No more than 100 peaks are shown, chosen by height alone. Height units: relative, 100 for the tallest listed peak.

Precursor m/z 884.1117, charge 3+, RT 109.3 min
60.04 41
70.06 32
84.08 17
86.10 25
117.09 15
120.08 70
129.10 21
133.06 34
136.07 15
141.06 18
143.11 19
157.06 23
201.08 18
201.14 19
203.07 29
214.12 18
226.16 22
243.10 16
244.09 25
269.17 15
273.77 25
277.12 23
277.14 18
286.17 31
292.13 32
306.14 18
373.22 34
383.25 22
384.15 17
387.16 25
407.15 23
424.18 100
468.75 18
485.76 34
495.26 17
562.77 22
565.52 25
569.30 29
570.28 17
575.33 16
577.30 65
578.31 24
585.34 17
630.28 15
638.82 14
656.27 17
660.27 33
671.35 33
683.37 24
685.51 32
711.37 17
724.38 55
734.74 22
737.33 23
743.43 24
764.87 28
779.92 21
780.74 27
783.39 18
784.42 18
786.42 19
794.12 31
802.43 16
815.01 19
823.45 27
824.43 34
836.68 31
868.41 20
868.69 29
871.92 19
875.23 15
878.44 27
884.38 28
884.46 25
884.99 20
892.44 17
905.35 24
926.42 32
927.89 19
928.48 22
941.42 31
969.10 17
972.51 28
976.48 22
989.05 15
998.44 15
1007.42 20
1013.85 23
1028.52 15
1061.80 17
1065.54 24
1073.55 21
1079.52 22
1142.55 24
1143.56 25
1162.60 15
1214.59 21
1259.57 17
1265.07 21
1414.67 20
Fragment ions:
y3 +PTR	373.22
y5 +GF	577.30
y6 +F	724.38
y7 +V	823.45
y8++ +F	485.76
y10 +DG	1142.55
b2 +SD	203.07
b5 +VPK[Carbamyl]	570.28
b6 +I	683.37
b7 +T	784.42
b10++ +PNE	562.77
b19-H2O++	1028.52
a1	60.04
prec-NH3+++	878.44
ADG internal	244.09
immonium P	70.06
immonium L/I	86.10
immonium F	120.08
y5 isotope	578.31
y10 isotope	1143.56
Candidates, best first:
- SDVPK[Carbamyl]ITPNELAEADGFVFGFPTR 40%
- none of these 60%
Observed mass: 2649.313 Da

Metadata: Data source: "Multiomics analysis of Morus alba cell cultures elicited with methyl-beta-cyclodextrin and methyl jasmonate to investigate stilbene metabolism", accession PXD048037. Species of origin: Morus alba. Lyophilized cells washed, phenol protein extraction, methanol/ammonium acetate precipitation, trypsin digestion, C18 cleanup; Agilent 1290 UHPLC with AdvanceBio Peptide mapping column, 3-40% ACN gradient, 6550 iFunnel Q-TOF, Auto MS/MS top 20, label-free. Experimental condition: material: suspension culture cells; extract: total protein, phenol extraction, tryptic digest. Protease: trypsin. Instrument: 6550 iFunnel Q-TOF LC/MS; fragmentation: CID.